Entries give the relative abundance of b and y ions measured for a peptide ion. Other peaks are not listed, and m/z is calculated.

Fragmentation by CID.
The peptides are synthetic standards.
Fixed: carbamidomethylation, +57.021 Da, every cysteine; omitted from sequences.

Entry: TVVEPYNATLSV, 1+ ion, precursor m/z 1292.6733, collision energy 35
(429.234 1) <b4>
(604.330 2) <y6>
(689.350 6) <b6>
(767.393 2) <y7>
(803.393 7) <b7>
(864.446 80) <y8>
(874.430 33) <b8>
(975.478 17) <b9>
(993.489 37) <y9>
(1088.562 100) <b10>
(1092.557 14) <y10>
(1175.594 54) <b11>

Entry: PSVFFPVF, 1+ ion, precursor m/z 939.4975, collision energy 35
(284.160 2) <b3>
(362.207 18) <y3>
(431.229 10) <b4>
(509.276 23) <y4>
(578.297 70) <b5>
(656.344 7) <y5>
(675.350 11) <b6>
(755.413 5) <y6>
(774.419 100) <b7>

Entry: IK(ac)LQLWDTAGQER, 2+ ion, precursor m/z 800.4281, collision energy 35
(284.197 29) <b2>
(304.162 6) <y2>
(397.281 24) <b3>
(432.220 6) <y3>
(470.269 1) <b7 2+>
(489.242 39) <y4>
(525.340 20) <b4>
(538.262 1) <y9 2+>
(560.279 19) <y5>
(638.424 34) <b5>
(658.833 6) <y11 2+>
(661.326 30) <y6>
(743.886 7) <y12 2+>
(776.353 74) <y7>
(824.503 28) <b6>
(939.530 17) <b7>
(962.433 100) <y8>
(1040.578 8) <b8>
(1075.517 53) <y9>
(1111.615 20) <b9>
(1168.636 6) <b10>
(1203.575 45) <y10>
(1296.695 8) <b11>
(1316.659 75) <y11>
(1425.737 6) <b12>

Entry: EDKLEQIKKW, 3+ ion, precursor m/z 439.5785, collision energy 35
(351.719 33) <y5 2+>
(556.819 100) <b9 2+>

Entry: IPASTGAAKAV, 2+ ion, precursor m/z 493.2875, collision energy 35
(189.123 7) <y2>
(211.144 7) <b2>
(282.181 4) <b3>
(317.218 4) <y3>
(369.213 11) <b4>
(388.255 3) <y4>
(399.229 9) <b9 2+>
(434.748 48) <b10 2+>
(436.745 100) <y10 2+>
(459.293 4) <y5>
(470.261 22) <b5>
(516.314 11) <y6>
(527.282 1) <b6>
(598.320 3) <b7>
(617.362 8) <y7>
(669.357 11) <b8>
(704.394 11) <y8>
(775.431 22) <y9>
(797.452 16) <b9>
(868.489 4) <b10>
(872.484 13) <y10>

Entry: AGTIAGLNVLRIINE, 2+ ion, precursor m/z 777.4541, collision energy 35
(262.103 23) <y2>
(375.187 11) <y3>
(428.766 1) <y7 2+>
(471.256 2) <b6>
(488.271 13) <y4>
(533.822 75) <b11 2+>
(584.340 3) <b7>
(590.364 66) <b12 2+>
(644.373 25) <y5>
(646.906 55) <b13 2+>
(662.901 4) <y12 2+>
(703.928 34) <b14 2+>
(741.936 3) <y14 2+>
(757.457 12) <y6>
(797.452 4) <b9>
(856.525 3) <y7>
(910.536 13) <b10>
(970.568 9) <y8>
(1066.637 41) <b11>
(1083.652 3) <y9>
(1140.674 11) <y10>
(1179.721 38) <b12>
(1211.711 6) <y11>
(1292.805 100) <b13>

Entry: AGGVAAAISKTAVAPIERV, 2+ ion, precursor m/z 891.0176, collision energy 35
(285.156 3) <b4>
(356.193 5) <b5>
(403.230 2) <y3>
(413.743 2) <b10 2+>
(427.230 14) <b6>
(498.267 18) <b7>
(499.785 3) <b12 2+>
(516.314 1) <y4>
(542.330 2) <y10 2+>
(584.838 4) <b14 2+>
(585.846 5) <y11 2+>
(611.351 18) <b8>
(613.367 7) <y5>
(633.364 1) <b15 2+>
(642.388 3) <y12 2+>
(677.906 10) <y13 2+>
(684.404 9) <y6>
(689.906 4) <b16 2+>
(698.383 8) <b9>
(713.425 16) <y14 2+>
(748.943 23) <y15 2+>
(754.428 8) <b17 2+>
(783.472 11) <y7>
(798.478 12) <y16 2+>
(826.478 12) <b10>
(832.478 7) <b18 2+>
(854.509 23) <y8>
(855.499 13) <y18 2+>
(927.526 5) <b11>
(955.557 3) <y9>
(998.563 3) <b12>
(1083.652 36) <y10>
(1097.631 4) <b13>
(1170.684 100) <y11>
(1265.721 2) <b15>
(1283.768 36) <y12>
(1354.805 22) <y13>
(1425.842 10) <y14>
(1496.880 6) <y15>

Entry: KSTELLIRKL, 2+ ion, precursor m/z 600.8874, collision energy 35
(260.197 9) <y2>
(416.298 18) <y3>
(442.800 2) <y7 2+>
(446.225 2) <b4>
(471.293 14) <b8 2+>
(493.324 7) <y8 2+>
(529.382 25) <y4>
(535.340 89) <b9 2+>
(536.840 64) <y9 2+>
(559.309 7) <b5>
(642.466 30) <y5>
(672.393 7) <b6>
(755.550 23) <y6>
(785.477 7) <b7>
(884.593 11) <y7>
(941.578 100) <b8>
(985.640 18) <y8>
(1072.672 30) <y9>

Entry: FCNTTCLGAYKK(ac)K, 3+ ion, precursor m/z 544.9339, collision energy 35
(308.106 13) <b2>
(317.218 1) <y2>
(368.721 2) <y6 2+>
(422.149 1) <b3>
(445.313 1) <y3>
(505.279 3) <y8 2+>
(523.197 1) <b4>
(555.802 6) <y9 2+>
(606.326 13) <y10 2+>
(608.377 2) <y4>
(663.348 100) <y11 2+>
(679.414 2) <y5>
(736.435 5) <y6>
(743.363 17) <y12 2+>
(743.844 8) <b12 2+>
(849.519 1) <y7>

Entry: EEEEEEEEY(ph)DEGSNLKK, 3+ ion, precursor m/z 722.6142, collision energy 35
(259.092 13) <b2>
(323.698 2) <y6 2+>
(388.292 8) <y3>
(445.733 4) <y8 2+>
(502.335 1) <y4>
(517.178 1) <b4>
(567.247 7) <y9 2+>
(589.367 2) <y5>
(631.769 24) <y10 2+>
(646.388 4) <y6>
(696.290 25) <y11 2+>
(760.811 64) <y12 2+>
(775.431 2) <y7>
(825.333 100) <y13 2+>
(890.458 69) <y8>
(954.375 20) <y15 2+>
(1018.896 2) <y16 2+>

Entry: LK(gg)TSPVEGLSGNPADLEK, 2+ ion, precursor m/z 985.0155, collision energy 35
(356.229 23) <b2>
(389.239 18) <y3>
(457.277 22) <b3>
(504.266 15) <y4>
(520.293 1) <b9 2+>
(544.309 27) <b4>
(550.783 1) <y11 2+>
(575.304 2) <y5>
(592.320 1) <b11 2+>
(641.362 2) <b5>
(649.341 2) <b12 2+>
(672.356 79) <y6>
(713.365 7) <y14 2+>
(740.430 25) <b6>
(756.881 4) <y15 2+>
(786.399 13) <y7>
(790.899 3) <b15 2+>
(807.404 4) <y16 2+>
(843.421 43) <y8>
(847.441 5) <b16 2+>
(869.473 43) <b7>
(911.963 15) <b17 2+>
(926.494 9) <b8>
(928.473 41) <y17 2+>
(930.453 78) <y9>
(1039.578 42) <b9>
(1043.537 14) <y10>
(1100.558 82) <y11>
(1126.610 25) <b10>
(1183.632 8) <b11>
(1229.601 46) <y12>
(1297.675 48) <b12>
(1328.669 7) <y13>
(1394.727 2) <b13>
(1425.722 100) <y14>
(1465.765 9) <b14>
(1512.754 55) <y15>
(1580.792 19) <b15>
(1613.802 78) <y16>
(1693.875 10) <b16>
(1822.918 5) <b17>

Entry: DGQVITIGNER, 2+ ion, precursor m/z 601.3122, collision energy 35
(175.119 4) <y1>
(301.114 22) <b3>
(304.162 6) <y2>
(345.182 2) <y6 2+>
(400.183 41) <b4>
(401.725 7) <y7 2+>
(418.204 17) <y3>
(451.259 2) <y8 2+>
(475.226 77) <y4>
(513.267 45) <b5>
(515.288 9) <y9 2+>
(543.799 8) <y10 2+>
(588.310 22) <y5>
(614.314 15) <b6>
(689.358 100) <y6>
(727.398 18) <b7>
(784.420 17) <b8>
(802.442 85) <y7>
(898.463 4) <b9>
(901.510 30) <y8>
(1027.505 5) <b10>

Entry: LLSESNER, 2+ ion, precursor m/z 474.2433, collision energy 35
(227.175 29) <b2>
(314.207 4) <b3>
(361.159 5) <y6 2+>
(418.204 6) <y3>
(443.250 3) <b4>
(505.237 8) <y4>
(634.279 6) <y5>
(721.311 100) <y6>
(834.395 2) <y7>